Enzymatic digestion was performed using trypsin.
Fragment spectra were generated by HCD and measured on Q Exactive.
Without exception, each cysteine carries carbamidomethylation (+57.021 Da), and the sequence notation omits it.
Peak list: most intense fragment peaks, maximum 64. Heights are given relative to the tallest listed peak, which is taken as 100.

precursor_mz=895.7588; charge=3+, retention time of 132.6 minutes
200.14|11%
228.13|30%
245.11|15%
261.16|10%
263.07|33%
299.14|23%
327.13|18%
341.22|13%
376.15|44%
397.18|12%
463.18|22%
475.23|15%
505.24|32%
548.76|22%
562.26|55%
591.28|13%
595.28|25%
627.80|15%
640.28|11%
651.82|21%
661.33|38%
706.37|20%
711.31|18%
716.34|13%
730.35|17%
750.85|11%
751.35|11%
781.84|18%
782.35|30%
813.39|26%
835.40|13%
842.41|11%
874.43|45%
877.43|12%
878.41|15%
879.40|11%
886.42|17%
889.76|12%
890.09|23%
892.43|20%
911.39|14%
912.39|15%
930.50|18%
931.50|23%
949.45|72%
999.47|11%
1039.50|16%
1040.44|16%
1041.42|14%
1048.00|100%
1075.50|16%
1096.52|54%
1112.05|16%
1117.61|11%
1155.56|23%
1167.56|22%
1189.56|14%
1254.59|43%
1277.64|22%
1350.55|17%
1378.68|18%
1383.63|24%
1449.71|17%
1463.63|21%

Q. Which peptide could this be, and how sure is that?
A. M(ox)DLSKPSTQANLESAFGGESMANRK
Conf.: confident, 99%
Not ruled out: none

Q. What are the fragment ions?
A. 706.37 = y6 | 835.40 = y7 +E | 892.43 = y8 +G | 949.45 = y9 +G | 475.23 = y9^2 | 1096.52 = y10 +F | 548.76 = y10^2 | 1167.56 = y11 +A | 1254.59 = y12 +S | 627.80 = y12^2 | 1383.63 = y13 +E | 999.47 = y19^2 | 1048.00 = y20^2 +P | 1112.05 = y21^2 +K | 1155.56 = y22^2 +S | 263.07 = b2 +M(ox)D | 376.15 = b3 +L | 463.18 = b4 +S | 591.28 = b5 +K | 1075.50 = b10 | 1189.56 = b11 +N | 595.28 = b11^2 | 651.82 = b12^2 +L | 716.34 = b13^2 +E | 874.43 = y8-H2O | 1039.50 = y20-NH3^2 | 750.85 = b14-H2O^2 | 751.35 = b14-NH3^2 | 889.76 = precursor-H2O^3 | 890.09 = precursor-NH3^3 | 200.14 = internal NL-CO | 228.13 = internal NL

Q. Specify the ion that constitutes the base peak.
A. For m/z 1048.00, the assignment is y20^2: the last 20 residues (PSTQANLESAFGGESMANRK), charge 2+.

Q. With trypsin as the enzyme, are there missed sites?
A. 1, after R24.

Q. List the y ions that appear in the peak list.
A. y6, y7, y8, y9, y10, y11, y12, y13, y19, y20, y21 and y22.

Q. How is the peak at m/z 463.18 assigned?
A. Ion b4 is the peak at m/z 463.18: the first 4 residues (MDLS), charge 1+.